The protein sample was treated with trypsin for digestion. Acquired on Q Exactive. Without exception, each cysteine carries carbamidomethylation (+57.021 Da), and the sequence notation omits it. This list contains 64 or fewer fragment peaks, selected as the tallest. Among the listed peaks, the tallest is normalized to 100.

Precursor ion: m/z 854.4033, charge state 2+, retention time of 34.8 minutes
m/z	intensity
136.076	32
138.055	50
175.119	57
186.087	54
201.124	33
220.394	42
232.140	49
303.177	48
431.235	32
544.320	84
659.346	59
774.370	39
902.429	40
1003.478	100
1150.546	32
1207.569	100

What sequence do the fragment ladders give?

Given a precursor m/z of 854.4033 and a charge of 2+, the neutral mass equals 1706.792 Da.

y-ion series, C-terminus onward, starting at 19.018 (water plus a proton):
y1 175.119: +156.101 = R
y2 232.140: +57.021 = G
y3 303.177: +71.037 = A
y4 431.235: +128.058 = Q
y5 544.320: +113.085 = L/I
y6 659.346: +115.026 = D
y7 774.370: +115.024 = D
y8 902.429: +128.059 = Q
y9 1003.478: +101.049 = T
y10 1150.546: +147.068 = F
y11 1207.569: +57.023 = G
MH+ minus the last y ion: 500.23 = residues not identified by this step

These steps get as far as [gap 500.23]GFTQDDLQAGR, leaving the gaps open. Any L could be I.

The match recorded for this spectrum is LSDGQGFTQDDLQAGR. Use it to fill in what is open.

The gap of 500.23 is LSDGQ, calculated 500.223.
Peptide mass: 1706.786 Da (calculated).

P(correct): 99%
Identified fragments: y1 (175.119); internal GQ (186.087); b2 (201.124); y2 (232.140); y3 (303.177); y4 (431.235); y5 (544.320); y6 (659.346); y7 (774.370); y8 (902.429); y9 (1003.478); y10 (1150.546); y11 (1207.569)